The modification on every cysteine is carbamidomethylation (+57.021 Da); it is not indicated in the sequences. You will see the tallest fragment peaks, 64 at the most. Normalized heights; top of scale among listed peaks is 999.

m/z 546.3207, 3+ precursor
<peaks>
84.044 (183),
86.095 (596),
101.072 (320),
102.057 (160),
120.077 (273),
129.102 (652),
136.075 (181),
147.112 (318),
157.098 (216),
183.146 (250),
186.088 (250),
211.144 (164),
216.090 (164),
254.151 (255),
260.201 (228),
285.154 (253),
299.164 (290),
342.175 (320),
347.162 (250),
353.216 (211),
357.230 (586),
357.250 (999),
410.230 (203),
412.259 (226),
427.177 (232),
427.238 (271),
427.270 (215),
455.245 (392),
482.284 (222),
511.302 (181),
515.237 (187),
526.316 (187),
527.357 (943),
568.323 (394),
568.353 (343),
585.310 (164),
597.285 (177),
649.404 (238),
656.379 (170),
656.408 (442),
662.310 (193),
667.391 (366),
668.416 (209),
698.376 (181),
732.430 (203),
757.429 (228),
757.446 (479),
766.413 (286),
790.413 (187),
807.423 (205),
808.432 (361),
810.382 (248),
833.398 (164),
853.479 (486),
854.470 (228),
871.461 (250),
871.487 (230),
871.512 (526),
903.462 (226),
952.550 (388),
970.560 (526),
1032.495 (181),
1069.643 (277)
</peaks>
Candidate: GVQGIIVVNTEGIPIK
Conf.: 99%
PTMs: none; Calculated monoisotopic mass: 1635.9560 Da; Explained intensity: 53%; Cleavages seen: 12 of 15; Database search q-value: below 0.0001; Protein: Dynein light chain roadblock-type 1 (DYNLRB1, Q9NP97); Precursor neutral mass: 1635.940 Da; Stretches of unproven order: G1-V2, G12-I13
Peak labels: {"84.044": "imm(E-H2O)", "86.095": "imm(L/I)", "101.072": "imm(Q)", "129.102": "a2", "147.112": "y1", "157.098": "b2", "186.088": "internal QG", "211.144": "internal IP", "260.201": "y2", "285.154": "b3", "342.175": "b4", "357.250": "y3", "412.259": "internal QGII", "427.238": "y8-H2O++", "526.316": "y10-H2O++", "527.357": "y5", "568.353": "b6", "649.404": "b7-H2O", "656.408": "y6", "732.430": "y14-NH3++", "757.446": "y7", "853.479": "y8-H2O", "854.470": "y8-NH3", "871.487": "y8", "952.550": "y9-H2O", "970.560": "y9", "1069.643": "y10"}

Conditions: The specimen is from Homo sapiens. Tryptic digest of 4 µg cell lysate injected directly on a 2 m, 100 µm i.d. monolithic silica C18 capillary column; 8 h gradient at 500 nL/min; TripleTOF 5600; UniProt search, 1% FDR. Proteolysis: trypsin. The mass spectrometer used for acquisition was TripleTOF 5600.